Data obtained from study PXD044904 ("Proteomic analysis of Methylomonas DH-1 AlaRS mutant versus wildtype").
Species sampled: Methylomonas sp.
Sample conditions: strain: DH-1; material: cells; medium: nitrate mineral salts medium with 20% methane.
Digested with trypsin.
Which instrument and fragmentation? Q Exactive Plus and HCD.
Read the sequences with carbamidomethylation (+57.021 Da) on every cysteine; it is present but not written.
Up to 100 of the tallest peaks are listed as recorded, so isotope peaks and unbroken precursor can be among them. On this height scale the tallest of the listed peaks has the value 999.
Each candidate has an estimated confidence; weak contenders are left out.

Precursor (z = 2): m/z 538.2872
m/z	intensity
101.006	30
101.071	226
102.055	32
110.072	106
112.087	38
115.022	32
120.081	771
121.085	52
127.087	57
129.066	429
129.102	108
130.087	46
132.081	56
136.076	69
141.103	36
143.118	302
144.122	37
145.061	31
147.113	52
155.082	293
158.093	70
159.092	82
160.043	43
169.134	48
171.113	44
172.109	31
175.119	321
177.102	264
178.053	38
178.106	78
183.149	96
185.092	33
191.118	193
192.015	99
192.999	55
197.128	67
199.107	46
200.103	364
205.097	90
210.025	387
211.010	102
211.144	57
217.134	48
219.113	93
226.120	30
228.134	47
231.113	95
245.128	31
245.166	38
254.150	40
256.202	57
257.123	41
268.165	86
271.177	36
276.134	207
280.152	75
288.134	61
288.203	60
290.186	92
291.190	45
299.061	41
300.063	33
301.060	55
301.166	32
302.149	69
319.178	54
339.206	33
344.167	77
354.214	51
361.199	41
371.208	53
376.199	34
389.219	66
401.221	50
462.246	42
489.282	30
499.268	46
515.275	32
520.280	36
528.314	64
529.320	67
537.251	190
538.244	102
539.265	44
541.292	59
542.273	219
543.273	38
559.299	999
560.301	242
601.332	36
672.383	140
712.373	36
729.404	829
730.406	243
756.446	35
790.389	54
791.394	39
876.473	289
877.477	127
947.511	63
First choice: GAAFGLPTWR (secure)
Mods: none; Chemical formula: C51H74N14O12; Intensity explained: 66%; Neutral mass: 1074.560 Da; Residues whose order the peaks leave open: G1-A2
Assignments: 101.071 [a(2)]; 112.087 [imm R-NH3]; 120.081 [imm F]; 121.085 [imm F M+1]; 129.066 [b(2)]; 143.118 [internal GL-CO]; 144.122 [internal GL-CO M+1]; 158.093 [y(1)-NH3]; 159.092 [imm W]; 171.113 [internal GL]; 172.109 [a(3)]; 175.119 [y(1)]; 177.102 [internal FG-CO]; 178.106 [internal FG-CO M+1]; 183.149 [internal LP-CO]; 191.118 [internal AF-CO]; 199.107 [internal PT]; 200.103 [b(3)]; 205.097 [internal FG]; 211.144 [internal LP]; 219.113 [internal AF]; 268.165 [internal GLP]; 276.134 [internal AFG]; 288.134 [internal TW]; 361.199 [y(2)]; 389.219 [internal AFGL]; 462.246 [y(3)]; 499.268 [b(6)-H2O]; 541.292 [y(4)-H2O]; 542.273 [y(4)-NH3]; 543.273 [y(4)-NH3 M+1]; 559.299 [y(4)]; 560.301 [y(4) M+1]; 672.383 [y(5)]; 712.373 [y(6)-NH3]; 729.404 [y(6)]; 730.406 [y(6) M+1]; 876.473 [y(7)]; 877.477 [y(7) M+1]; 947.511 [y(8)]